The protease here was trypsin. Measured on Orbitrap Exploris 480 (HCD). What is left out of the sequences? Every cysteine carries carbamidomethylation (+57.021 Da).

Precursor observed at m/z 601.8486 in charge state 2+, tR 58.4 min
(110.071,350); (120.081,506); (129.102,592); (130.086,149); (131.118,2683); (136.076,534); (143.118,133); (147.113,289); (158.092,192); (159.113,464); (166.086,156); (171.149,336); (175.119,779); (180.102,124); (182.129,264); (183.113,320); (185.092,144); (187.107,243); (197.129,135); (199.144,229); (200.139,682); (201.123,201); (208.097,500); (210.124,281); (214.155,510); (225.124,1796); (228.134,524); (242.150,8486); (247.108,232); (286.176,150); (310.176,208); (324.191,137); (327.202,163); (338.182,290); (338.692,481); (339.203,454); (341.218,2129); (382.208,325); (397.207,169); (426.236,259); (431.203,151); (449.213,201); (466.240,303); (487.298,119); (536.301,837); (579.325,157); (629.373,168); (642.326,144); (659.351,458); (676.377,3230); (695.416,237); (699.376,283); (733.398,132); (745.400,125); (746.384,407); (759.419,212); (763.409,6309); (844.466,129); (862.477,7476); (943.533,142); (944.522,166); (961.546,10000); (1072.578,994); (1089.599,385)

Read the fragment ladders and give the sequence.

The precursor sits at m/z 601.8486 with charge 2+, so the neutral mass is 1201.683 Da.

In the y series, reading runs from the C-terminus and begins at water plus a proton (19.018):
y1 175.119: +156.101 = R
y2 338.182: +163.063 = Y
y3 466.240: +128.058 = Q
y4 579.325: +113.085 = L/I
y5 676.377: +97.052 = P
y6 763.409: +87.032 = S
y7 862.477: +99.068 = V
y8 961.546: +99.069 = V
y9 1089.599: +128.053 = Q
Remaining mass between the last y ion and MH+: 113.09 = L/I

With a proton (1.007) as the starting point, the b ladder from the N-terminus reads:
b2 242.150: +241.143 = maybe L/I + Q; order not shown
b3 341.218: +99.068 = V

The matched sequence, IQVVSPLQYR, has a theoretical mass of 1201.682 Da. Caveat: nothing in these steps tells L from I.

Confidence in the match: confident
Assignments: [(961.546, "y8"), (242.150, "b2"), (862.477, "y7"), (763.409, "y6"), (676.377, "y5"), (341.218, "b3"), (225.124, "b2-17"), (1072.578, "y9-17"), (536.301, "y9-18(2+)"), (175.119, "y1"), (200.139, "int. QV-28"), (136.076, "immonium Y"), (228.134, "int. QV"), (214.155, "a2"), (338.692, "y5(2+)"), (159.113, "int. VS-28"), (659.351, "y5-17"), (339.203, "int. PLQ"), (746.384, "y6-17"), (1089.599, "y9"), (171.149, "int. VV-28"), (382.208, "y6(2+)"), (466.240, "y3"), (338.182, "y2"), (426.236, "int. SPLQ"), (187.107, "int. VS"), (199.144, "int. VV"), (449.213, "y3-17"), (158.092, "y1-17"), (944.522, "y8-17"), (327.202, "int. QVV"), (579.325, "y4"), (286.176, "int. VVS"), (185.092, "int. SP"), (943.533, "y8-18"), (324.191, "b3-17"), (844.466, "y7-18"), (745.400, "y6-18")]